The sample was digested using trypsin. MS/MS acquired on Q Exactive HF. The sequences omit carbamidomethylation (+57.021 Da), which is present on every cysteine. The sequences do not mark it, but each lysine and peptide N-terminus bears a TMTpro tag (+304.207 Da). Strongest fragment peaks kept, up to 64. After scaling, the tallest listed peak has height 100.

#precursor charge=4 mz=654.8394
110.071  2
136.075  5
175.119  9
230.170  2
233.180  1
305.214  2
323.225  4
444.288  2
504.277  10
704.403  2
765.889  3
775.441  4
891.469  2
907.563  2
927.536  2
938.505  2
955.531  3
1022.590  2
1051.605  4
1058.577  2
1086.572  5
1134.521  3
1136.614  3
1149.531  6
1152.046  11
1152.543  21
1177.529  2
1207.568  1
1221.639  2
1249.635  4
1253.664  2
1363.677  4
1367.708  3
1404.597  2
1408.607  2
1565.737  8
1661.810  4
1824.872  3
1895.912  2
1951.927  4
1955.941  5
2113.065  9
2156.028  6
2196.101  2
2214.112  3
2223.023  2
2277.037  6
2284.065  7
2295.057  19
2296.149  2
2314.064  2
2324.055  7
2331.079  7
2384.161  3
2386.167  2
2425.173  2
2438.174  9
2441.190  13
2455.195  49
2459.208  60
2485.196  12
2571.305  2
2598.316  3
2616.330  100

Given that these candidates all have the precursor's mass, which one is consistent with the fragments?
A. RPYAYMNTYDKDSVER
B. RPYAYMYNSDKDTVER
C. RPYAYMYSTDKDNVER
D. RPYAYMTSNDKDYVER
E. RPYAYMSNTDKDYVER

B, RPYAYMYNSDKDTVER. The number of matched b and y ions is 10 for A, 17 for B, 12 for C, 10 for D and 10 for E.

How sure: 99%
Explained peaks:
175.12  y(1)
504.28  y(4)
1051.61  y(6)
1253.66  y(8)
1367.71  y(9)
765.89  y(10)++
1661.81  y(11)
1824.87  y(12)
1895.91  y(13)
2156.03  y(15)
955.53  b(5)
1086.57  b(6)
1249.64  b(7)
1363.68  b(8)
1565.74  b(10)
2113.07  b(12)
2214.11  b(13)
704.40  b(3)-NH3
775.44  b(4)-NH3
938.51  b(5)-NH3
2196.10  b(13)-H2O
2296.15  b(14)-NH3
927.54  a(5)
1058.58  a(6)
1221.64  a(7)
2616.33  parent
136.08  imm Y
305.21  whole tag